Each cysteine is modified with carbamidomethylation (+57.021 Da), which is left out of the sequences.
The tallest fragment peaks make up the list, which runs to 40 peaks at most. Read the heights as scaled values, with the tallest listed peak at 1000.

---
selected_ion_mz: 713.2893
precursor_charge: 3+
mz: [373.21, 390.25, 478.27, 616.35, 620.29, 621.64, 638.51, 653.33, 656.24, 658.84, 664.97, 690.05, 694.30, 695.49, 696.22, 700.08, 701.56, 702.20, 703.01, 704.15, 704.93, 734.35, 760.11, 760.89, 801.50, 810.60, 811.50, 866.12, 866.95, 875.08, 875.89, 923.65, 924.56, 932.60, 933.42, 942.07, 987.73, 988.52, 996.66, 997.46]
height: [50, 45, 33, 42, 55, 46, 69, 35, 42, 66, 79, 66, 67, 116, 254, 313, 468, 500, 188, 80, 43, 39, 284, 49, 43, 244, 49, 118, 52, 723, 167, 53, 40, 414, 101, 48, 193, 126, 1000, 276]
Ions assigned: y3+ +DQQ (390.25); y5+ +TE (620.29); y6+ +N (734.35); b6+ (656.24); b13++ (760.11); b14++ +T (810.60); b15++ +E (875.08); b16++ +D (932.60); b17++ +Q (996.66); y3-NH3+ (373.21); b15-H2O++ (866.12)
Likeliest peptide: THTTSQCSEDKENTEDQQ [highly likely]
Theoretical neutral mass: 2136.8502 Da
Error: -1.9 ppm
Bonds covered: 7 of 17
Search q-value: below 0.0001
Observed mass: 2136.846 Da
Stretches of unproven order: T1-Q6, C7-E12

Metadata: This one is from Magallana gigas. The sample: material: gill mitochondria; extract: phosphoprotein-enriched mitochondrial proteins. The proteins had been digested by trypsin. MS2 resolution: low (0.5 m/z tolerance).